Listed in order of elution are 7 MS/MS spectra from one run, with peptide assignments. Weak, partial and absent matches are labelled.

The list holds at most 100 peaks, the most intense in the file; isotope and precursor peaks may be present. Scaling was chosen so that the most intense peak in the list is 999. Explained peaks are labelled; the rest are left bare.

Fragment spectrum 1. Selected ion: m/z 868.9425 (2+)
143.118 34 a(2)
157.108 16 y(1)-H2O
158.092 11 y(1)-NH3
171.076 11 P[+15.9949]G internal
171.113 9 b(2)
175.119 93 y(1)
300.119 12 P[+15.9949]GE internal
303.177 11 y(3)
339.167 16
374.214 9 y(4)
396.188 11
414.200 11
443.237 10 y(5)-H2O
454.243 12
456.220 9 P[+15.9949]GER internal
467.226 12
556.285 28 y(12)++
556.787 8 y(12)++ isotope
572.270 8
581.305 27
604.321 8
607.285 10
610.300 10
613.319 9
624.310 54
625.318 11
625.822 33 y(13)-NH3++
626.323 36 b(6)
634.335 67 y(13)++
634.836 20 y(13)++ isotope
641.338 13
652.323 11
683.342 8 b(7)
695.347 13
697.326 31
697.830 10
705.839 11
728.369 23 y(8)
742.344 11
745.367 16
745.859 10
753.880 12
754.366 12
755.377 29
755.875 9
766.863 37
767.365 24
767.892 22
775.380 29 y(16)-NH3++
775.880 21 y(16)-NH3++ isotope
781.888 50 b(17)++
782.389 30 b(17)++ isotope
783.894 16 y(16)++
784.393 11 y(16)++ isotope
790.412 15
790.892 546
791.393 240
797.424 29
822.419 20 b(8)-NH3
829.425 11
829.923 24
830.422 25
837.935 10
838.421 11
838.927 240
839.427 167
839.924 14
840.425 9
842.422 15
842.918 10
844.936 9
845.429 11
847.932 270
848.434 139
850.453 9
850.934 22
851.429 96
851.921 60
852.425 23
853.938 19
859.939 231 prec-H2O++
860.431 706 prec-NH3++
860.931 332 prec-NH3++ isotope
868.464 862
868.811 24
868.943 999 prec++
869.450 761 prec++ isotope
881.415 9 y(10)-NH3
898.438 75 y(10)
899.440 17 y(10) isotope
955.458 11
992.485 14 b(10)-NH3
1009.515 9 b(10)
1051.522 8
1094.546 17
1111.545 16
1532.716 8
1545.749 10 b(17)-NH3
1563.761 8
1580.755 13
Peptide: GLP[+15.9949]GERGRP[+15.9949]GPP[+15.9949]GSAGAR
Match confidence: 65%
Not ruled out: none

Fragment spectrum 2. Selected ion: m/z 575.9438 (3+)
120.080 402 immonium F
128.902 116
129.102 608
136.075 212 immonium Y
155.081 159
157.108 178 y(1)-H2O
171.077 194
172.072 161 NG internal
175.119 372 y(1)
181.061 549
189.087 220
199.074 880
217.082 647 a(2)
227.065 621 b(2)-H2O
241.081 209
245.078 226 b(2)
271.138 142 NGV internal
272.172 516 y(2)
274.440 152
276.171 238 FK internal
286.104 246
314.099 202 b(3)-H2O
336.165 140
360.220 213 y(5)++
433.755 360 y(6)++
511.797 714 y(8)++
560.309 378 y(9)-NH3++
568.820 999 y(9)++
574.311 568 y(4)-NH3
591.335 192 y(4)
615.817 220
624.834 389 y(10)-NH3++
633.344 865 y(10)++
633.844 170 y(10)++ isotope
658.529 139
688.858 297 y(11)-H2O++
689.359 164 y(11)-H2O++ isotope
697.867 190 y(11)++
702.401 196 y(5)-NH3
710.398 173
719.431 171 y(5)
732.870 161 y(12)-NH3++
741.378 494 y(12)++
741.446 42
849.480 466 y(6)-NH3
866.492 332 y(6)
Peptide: EDSEENGVFKYRPR
Match confidence: 99%
Not ruled out: none
Modifications: none | Elemental formula: C74H112N22O26

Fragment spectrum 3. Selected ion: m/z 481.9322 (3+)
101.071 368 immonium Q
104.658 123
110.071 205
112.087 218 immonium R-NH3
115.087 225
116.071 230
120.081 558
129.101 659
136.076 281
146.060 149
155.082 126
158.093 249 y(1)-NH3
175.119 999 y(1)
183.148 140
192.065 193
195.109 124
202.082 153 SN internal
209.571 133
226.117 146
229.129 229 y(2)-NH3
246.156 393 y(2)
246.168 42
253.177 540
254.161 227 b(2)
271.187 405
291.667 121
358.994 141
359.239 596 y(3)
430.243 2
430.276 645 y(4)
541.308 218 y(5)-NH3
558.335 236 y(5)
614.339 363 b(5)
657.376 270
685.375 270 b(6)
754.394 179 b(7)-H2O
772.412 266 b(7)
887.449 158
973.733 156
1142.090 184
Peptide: RPW[+3.9949]LGASNQALAR
Match confidence: 85%
Not ruled out: none
Modifications: oxidation to kynurenine on W3 | Elemental formula: C62H102N22O18

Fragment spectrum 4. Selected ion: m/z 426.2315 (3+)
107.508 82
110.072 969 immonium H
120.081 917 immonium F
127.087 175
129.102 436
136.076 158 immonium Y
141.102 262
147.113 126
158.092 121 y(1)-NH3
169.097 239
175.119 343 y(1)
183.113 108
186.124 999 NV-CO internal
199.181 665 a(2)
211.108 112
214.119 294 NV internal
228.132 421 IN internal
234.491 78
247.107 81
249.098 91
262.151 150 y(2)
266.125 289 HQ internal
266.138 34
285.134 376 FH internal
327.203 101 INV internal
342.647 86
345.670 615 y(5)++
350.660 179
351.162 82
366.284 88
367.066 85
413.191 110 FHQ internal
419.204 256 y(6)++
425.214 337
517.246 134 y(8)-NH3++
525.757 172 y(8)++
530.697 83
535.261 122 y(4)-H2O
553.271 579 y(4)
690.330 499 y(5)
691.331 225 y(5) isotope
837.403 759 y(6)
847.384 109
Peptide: IINVFHQYSR
Match confidence: 99%
Not ruled out: none
Modifications: none | Elemental formula: C59H89N17O15

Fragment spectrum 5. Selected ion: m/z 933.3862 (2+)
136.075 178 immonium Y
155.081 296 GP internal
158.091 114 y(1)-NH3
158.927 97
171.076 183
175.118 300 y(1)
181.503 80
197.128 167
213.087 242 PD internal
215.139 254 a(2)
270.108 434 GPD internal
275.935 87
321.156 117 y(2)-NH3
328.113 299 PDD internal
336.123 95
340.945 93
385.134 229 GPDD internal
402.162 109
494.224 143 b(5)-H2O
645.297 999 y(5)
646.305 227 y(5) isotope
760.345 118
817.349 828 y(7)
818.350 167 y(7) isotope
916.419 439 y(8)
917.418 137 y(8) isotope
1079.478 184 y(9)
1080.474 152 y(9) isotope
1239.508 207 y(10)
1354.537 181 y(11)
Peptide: EIGPDDC[+57.0215]YVGDGYSYR
Match confidence: 90%
Not ruled out: none
Modifications: carbamidomethylation on C7 | Elemental formula: C80H112N20O30S

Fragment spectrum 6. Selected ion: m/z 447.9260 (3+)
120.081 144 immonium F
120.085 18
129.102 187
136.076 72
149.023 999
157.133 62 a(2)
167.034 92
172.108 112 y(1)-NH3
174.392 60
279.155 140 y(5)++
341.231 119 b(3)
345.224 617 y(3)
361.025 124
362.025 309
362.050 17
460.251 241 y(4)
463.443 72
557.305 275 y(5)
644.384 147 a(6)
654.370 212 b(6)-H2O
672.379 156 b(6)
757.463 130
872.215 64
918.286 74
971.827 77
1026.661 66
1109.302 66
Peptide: ALRFPSLPDGVR[+14.0157]
Match confidence: 40%
Not ruled out: none

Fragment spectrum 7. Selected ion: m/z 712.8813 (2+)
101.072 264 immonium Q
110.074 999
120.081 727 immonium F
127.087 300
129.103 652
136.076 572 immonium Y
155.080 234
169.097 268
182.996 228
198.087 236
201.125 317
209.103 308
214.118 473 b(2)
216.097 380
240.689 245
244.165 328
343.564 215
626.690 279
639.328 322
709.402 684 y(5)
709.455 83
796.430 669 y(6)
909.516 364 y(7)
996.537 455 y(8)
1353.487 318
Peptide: VNSQSLSPYLFR[+14.0157]
Match confidence: 35%
Not ruled out: none

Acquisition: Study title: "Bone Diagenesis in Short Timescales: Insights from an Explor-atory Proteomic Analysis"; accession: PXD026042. The sample material stems from Rattus rattus. Exploratory bottom-up proteomics of rat limb bones to see how post-mortem conditions affect bone protein decay over short forensic timescales. Whole carcasses and excised fleshed limbs were exposed on a plastic surface, and defleshed bones were buried in soil. Samples were retrieved at intervals over 28 weeks, with 0-week controls. Sample conditions: material: limb bone; extract: acid-insoluble guanidine hydrochloride extract. The peptides come from proteins digested with trypsin. The measurements were made on Q Exactive HF.